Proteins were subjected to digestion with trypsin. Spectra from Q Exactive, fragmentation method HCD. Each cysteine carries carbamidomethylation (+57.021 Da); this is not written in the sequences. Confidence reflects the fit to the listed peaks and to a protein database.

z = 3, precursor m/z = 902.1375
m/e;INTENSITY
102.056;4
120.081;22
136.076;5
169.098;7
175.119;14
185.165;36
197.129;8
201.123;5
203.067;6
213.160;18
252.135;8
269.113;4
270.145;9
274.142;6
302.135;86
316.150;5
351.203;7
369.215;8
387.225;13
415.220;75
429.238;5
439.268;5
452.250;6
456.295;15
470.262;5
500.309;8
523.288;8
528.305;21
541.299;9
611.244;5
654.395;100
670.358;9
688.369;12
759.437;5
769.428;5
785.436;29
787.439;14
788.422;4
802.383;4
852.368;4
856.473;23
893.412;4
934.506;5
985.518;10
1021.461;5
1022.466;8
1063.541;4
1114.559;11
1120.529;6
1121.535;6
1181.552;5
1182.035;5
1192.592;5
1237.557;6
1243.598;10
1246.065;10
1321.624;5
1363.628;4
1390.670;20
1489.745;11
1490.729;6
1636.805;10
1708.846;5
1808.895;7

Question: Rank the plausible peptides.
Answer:
- SDVLIPATVTAFVFEEEAMPTPALR: 0.99

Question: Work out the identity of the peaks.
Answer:
102.056: imm. E
120.081: imm. F
169.098: internal-PA
175.119: y1
185.165: internal-VL-CO
201.123: internal-TV
203.067: b2
213.160: internal-VL
252.135: internal-PAT-H2O
270.145: internal-PAT
274.142: a3
302.135: b3
369.215: internal-PATV
387.225: a4
415.220: b4
439.268: y4-NH3
456.295: y4
470.262: internal-PATVT
500.309: a5
528.305: b5
541.299: internal-PATVTA
654.395: y6
785.436: y7
856.473: y8
985.518: y9
1114.559: y10
1243.598: y11
1390.670: y12
1489.745: y13
1636.805: y14
1808.895: y16

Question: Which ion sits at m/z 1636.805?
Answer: Peak m/z 1636.805 -> y14: the last 14 residues (FVFEEEAMPTPALR), charge 1+.

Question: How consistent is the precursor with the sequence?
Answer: Theory gives m/z 902.1349; the error is then +2.9 ppm.